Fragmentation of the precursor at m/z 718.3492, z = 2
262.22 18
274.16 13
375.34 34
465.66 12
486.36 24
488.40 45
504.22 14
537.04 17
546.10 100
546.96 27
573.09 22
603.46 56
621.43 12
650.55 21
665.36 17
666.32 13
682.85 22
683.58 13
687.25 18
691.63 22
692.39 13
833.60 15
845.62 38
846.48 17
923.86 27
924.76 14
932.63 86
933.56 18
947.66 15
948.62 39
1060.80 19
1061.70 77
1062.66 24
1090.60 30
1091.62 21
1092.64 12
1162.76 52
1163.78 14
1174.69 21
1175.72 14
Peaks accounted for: 262.22 is y2 +SR, 375.34 is y3 +I, 488.40 is y4 +L, 603.46 is y5 +D, 845.62 is y7 +EL, 932.63 is y8 +S, 1061.70 is y9 +E, 1162.76 is y10 +T, 274.16 is b2 +TD[+57.0215], 504.22 is b4 +TE, 833.60 is b7 +SEL, 948.62 is b8 +D, 1174.69 is b10 +LI, 573.09 is y10-H2O++, 486.36 is b4-H2O, 846.48 is y7 isotope, 933.56 is y8 isotope, 1062.66 is y9 isotope, 1163.78 is y10 isotope, 1175.72 is b10 isotope
Candidates:
- TD[+57.0215]TESELDLISR (low)
- [+57.0215]-TDTESELDLISR (very low)
Same sequence; the site is what is uncertain.
Neutral mass: 1434.684 Da

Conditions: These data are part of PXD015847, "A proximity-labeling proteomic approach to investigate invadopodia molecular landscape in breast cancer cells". Material from Homo sapiens was analysed. Recorded for this sample: strain: MDA-MB-231; material: cells; extract: avidin pulldown of biotinylated proteins. Protease for the digest: trypsin. Spectra were acquired on LTQ Orbitrap Velos. MS2 resolution: low (0.5 m/z tolerance).